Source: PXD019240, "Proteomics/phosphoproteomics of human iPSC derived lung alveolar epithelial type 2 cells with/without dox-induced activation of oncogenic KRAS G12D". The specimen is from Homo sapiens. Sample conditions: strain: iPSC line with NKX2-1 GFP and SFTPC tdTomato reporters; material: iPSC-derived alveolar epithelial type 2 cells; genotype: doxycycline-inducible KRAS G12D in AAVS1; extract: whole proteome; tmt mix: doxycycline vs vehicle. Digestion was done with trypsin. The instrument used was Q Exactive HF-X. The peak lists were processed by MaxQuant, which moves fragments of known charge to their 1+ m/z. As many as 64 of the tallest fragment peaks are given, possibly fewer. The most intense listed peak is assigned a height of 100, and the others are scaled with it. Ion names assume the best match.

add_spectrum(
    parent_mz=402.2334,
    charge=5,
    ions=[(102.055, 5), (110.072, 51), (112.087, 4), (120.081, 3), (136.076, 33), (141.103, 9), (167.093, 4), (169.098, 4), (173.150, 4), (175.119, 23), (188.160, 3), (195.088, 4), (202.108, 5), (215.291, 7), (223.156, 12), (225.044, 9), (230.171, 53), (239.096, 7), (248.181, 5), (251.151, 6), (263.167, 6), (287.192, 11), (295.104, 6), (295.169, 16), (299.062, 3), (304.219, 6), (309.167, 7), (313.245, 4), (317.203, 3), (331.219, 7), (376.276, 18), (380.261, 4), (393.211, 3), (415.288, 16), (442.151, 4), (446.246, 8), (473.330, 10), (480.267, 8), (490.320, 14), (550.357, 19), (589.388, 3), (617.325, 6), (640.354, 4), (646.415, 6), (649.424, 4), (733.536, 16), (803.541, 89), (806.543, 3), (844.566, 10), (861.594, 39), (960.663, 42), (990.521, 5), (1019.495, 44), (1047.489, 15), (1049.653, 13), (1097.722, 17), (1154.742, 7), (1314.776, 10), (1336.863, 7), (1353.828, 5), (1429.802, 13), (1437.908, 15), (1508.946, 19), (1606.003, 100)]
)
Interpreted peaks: 376.28 y_1, 733.54 y_2, 861.59 y_3, 960.66 y_4, 1097.72 y_5, 1154.74 y_6, 1314.78 y_7, 1429.80 y_8, 415.29 b_2, 1047.49 b_7, 844.57 y_3-NH3, 550.36 a_3, 1019.50 a_7, 110.07 imm H, 136.08 imm Y, 230.17 tag ion
Peptide call: GK(tmt)YDC(cam)GHVQK(tmt)K(tmt)
Conf.: high
PTMs: a TMT 6/10/11-plex tag on K2, carbamidomethylation on C5, a TMT 6/10/11-plex tag on K10 and a TMT 6/10/11-plex tag on K11
Formula: C80[13C]12H150N21[15N]3O23S
Calculated mass: 2006.1340 Da
Matched intensity: 44%
From protein: Small ribosomal subunit protein uS12m (MRPS12, O15235)
Position in protein: 128-138
Neutral mass: 2006.131 Da
Order not fixed by the main ion series: G1-K2